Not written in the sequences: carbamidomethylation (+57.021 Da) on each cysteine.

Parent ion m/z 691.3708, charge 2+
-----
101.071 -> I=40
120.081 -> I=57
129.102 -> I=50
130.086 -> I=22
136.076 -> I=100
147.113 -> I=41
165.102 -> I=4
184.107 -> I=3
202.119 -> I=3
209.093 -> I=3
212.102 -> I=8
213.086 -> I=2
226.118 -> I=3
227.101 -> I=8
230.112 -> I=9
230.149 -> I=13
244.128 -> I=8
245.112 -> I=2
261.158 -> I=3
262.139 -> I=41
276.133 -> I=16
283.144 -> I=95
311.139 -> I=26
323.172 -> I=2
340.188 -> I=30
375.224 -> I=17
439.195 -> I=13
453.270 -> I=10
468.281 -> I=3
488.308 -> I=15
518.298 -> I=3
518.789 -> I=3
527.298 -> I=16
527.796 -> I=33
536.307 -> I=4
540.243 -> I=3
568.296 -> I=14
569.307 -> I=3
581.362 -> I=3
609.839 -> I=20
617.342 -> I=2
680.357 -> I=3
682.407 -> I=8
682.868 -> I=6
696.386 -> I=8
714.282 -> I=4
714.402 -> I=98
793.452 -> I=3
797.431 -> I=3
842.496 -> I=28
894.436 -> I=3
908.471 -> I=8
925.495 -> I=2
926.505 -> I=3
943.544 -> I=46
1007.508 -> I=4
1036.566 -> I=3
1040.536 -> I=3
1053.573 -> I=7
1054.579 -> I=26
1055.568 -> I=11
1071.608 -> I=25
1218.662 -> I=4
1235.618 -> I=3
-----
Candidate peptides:
- YFQTKPELLDK [near certain, 99%]
Modified residues: none | Precursor mass error: -1.4 ppm | Cleavages seen: 10 of 10 | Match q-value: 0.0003 | Neutral mass: 1380.727 Da | Order not shown by the fragments: none
Peak annotations: immonium Y 136.076; y6 714.402; a2 283.144; immonium F 120.081; y1-H2O 129.102; y8 943.544; y2 262.139; y1 147.113; immonium Q 101.071; y9-NH3^2 527.796; int. PEL 340.188; y7 842.496; b2 311.139; y9-NH3 1054.579; y9 1071.608; y1-NH3 130.086; y10^2 609.839; y3 375.224; y9-H2O^2 527.298; int. FQ 276.133; y4 488.308; int. PELLD 568.296; int. TK 230.149; b3 439.195; int. PELL 453.270; int. QT 230.112; int. QT-H2O 212.102; int. PE 227.101; y6-H2O 696.386; y2-H2O 244.128; precursor-NH3^2 682.868; b8 1007.508; y10 1218.662; y9^2 536.307; b4 540.243; b10 1235.618; b7 894.436; int. KPEL 468.281; int. PE-H2O 209.093; y8-NH3 926.505; int. QT-CO 202.119; y2-NH3 245.112; y5 617.342

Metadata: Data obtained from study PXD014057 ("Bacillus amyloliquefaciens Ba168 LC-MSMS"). The sample was taken from Bacillus amyloliquefaciens. Experimental condition: strain: Ba168 (CGMCC 6462); material: culture supernatant proteins; medium: inorganic nitrogen medium (glucose, ammonium sulfate); time: 72 h; extract: ammonium sulfate precipitate, tryptic digest. The digesting enzyme was trypsin. The measurements were made on Q Exactive.